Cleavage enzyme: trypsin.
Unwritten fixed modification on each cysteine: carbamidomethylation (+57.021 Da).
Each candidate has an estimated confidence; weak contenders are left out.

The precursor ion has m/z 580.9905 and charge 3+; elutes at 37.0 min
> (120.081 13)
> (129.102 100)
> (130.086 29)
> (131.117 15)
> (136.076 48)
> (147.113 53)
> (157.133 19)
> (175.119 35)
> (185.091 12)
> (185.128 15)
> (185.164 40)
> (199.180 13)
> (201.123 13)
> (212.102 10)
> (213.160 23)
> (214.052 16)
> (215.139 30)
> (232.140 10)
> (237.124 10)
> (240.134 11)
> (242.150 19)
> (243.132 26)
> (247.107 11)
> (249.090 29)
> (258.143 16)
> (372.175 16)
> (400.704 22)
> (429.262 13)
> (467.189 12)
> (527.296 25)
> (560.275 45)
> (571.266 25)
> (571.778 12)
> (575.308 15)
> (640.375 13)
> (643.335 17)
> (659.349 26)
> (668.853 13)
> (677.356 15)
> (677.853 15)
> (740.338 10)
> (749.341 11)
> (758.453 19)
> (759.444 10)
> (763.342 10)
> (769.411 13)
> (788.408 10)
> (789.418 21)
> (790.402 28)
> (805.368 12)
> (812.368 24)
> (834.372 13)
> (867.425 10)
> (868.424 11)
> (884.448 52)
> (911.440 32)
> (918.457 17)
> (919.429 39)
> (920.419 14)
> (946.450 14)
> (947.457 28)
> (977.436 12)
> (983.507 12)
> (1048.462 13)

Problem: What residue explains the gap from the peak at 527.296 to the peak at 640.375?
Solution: Here the gap is 113.079, a match for leucine or isoleucine (L/I) with its residue mass of 113.084.

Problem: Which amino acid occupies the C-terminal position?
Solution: Lysine, symbol K.

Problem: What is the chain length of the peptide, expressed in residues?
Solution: The peptide has 14 residues.

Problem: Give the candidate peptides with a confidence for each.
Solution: LREQIEDVNKQIQK
Assignment confidence: secure

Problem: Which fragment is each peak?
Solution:
129.102 y1-H2O
130.086 y1-NH3
147.113 y1
258.143 y2-NH3
429.262 y7^2
527.296 b4
575.308 p-NH3^3
640.375 b5
668.853 b11-NH3^2
677.356 b11^2
677.853 b11^2+i
758.453 y6
769.411 b6
789.418 b13-NH3^2
867.425 b7-NH3
868.424 b7-NH3+i
884.448 b7
983.507 b8

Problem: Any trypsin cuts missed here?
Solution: 2 missed, following R2 and K10.

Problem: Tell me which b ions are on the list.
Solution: b4, b5, b6, b7, b8 and b11.

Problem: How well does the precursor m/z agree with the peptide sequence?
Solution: From the calculated m/z, 580.9916, an error of -1.9 ppm follows.

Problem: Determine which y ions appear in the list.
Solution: y1, y6 and y7.